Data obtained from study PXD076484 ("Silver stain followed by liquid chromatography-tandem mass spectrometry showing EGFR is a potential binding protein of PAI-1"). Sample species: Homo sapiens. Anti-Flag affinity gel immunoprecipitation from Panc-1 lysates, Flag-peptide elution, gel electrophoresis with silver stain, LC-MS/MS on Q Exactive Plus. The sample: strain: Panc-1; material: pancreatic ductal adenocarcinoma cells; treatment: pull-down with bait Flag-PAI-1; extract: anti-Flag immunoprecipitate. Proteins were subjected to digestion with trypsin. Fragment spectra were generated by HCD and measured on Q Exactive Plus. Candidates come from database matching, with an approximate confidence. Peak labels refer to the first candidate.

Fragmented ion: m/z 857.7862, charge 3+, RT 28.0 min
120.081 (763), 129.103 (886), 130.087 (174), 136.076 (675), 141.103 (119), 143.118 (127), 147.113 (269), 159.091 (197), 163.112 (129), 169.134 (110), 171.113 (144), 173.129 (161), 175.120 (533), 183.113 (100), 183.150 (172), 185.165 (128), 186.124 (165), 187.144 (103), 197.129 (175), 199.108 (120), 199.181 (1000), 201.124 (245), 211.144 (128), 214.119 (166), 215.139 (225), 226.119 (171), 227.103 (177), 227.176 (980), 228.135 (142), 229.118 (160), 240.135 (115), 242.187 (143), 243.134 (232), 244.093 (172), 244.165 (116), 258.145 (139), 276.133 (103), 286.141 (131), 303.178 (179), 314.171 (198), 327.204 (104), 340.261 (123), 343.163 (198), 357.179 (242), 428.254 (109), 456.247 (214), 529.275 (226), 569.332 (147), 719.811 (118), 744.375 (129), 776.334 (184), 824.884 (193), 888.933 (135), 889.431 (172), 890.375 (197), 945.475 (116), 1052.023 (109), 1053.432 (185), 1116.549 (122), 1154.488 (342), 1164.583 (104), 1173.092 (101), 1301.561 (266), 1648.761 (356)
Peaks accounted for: 120.081: imm. F, 136.076: imm. Y, 175.120: y1, 183.150: int. PL-CO, 186.124: int. NV-CO, 199.108: int. PE-CO, 199.181: a2, 211.144: int. PL, 214.119: int. NV, 215.139: int. LE-CO, 227.103: int. PE, 227.176: b2, 242.187: int. LK, 243.134: int. LE, 244.093: int. EN, 303.178: y3, 327.204: int. NVL, 340.261: b3, 343.163: int. ENV, 357.179: int. LEN, 456.247: int. LENV, 529.275: y5, 719.811: y12^2, 776.334: y7, 824.884: y14^2, 888.933: y15^2, 889.431: y15^2 M+1, 890.375: y8, 945.475: y16^2, 1052.023: y18^2, 1116.549: y19^2, 1154.488: y10, 1164.583: y20-NH3^2, 1173.092: y20^2, 1301.561: y11, 1648.761: y14
Leading candidate: ILLENVLKPLHFTYNSC[+57.0215]PEGAR, probability 99%
Mods: carbamidomethylation on C17
Elemental formula: C116H183N31O33S
Monoisotopic mass: 2570.3315 Da
Cleavages seen: 14 of 21
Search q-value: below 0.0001
Protein match: Ubiquitin-protein ligase E3C (UBE3C, Q15386)
Residues: 236-257
Taxon: Homo sapiens
Stretches of unproven order: N5-V6, P9-L10, T13-Y14, S16-C17, P18-E19, G20-A21